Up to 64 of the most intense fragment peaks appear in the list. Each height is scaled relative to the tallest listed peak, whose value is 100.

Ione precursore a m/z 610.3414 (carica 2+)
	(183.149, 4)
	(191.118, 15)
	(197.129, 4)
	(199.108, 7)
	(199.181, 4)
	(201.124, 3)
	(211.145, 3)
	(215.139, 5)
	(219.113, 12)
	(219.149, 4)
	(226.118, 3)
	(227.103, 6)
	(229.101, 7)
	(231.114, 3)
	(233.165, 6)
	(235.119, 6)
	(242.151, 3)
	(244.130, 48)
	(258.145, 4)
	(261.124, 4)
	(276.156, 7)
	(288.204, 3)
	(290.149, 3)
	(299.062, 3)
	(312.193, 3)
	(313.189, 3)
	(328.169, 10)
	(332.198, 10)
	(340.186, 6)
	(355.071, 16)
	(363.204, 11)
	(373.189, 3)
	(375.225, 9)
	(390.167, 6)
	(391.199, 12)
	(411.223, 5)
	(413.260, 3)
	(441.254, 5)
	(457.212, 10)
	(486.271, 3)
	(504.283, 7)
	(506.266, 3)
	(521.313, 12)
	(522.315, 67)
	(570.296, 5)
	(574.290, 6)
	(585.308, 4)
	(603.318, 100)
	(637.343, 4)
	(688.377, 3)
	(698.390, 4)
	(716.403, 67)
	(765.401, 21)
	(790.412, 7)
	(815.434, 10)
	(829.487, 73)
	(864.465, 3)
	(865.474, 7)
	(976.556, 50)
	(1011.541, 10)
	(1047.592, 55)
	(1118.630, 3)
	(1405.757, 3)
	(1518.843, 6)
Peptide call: TAAFILPMVEK, 0.99
Modified residues: none; Elemental formula: C57H94N12O15S; Calculated mass: 1218.6682 Da; Precursor error: +0.0 ppm; Backbone bonds with an ion: 9 of 10; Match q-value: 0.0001; From protein: ATP-dependent RNA helicase DBP10 (DBP10, Q12389); Residues: 188-198; Protein's organism: Saccharomyces cerevisiae; Precursor neutral mass: 1218.668 Da
Peak annotations: y2 at 276.156 | y3 at 375.225 | y4 at 506.266 | y5 at 603.318 | y6 at 716.403 | y7 at 829.487 | y8 at 976.556 | y9 at 1047.592 | y10 at 1118.630 | b3 at 244.130 | b4 at 391.199 | b5 at 504.283 | y2-H2O at 258.145 | y5-H2O at 585.308 | y6-H2O at 698.390 | b3-H2O at 226.118 | b4-H2O at 373.189 | b5-H2O at 486.271 | a4 at 363.204 | int LP-CO at 183.149 | int AF-CO at 191.118 | int LP at 211.145 | int AF at 219.113 | int PM at 229.101 | int AAF at 290.149 | int PMV at 328.169 | int AFI at 332.198 | int LPMV at 441.254 | int PMVE at 457.212

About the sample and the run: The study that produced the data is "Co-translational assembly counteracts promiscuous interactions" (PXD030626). The sample material stems from Saccharomyces cerevisiae. Sample conditions: material: affinity pull-down eluate. Digestion: trypsin. Instrument = Orbitrap Fusion Lumos. Fragments with a clear isotope pattern were recalculated as singly charged ions.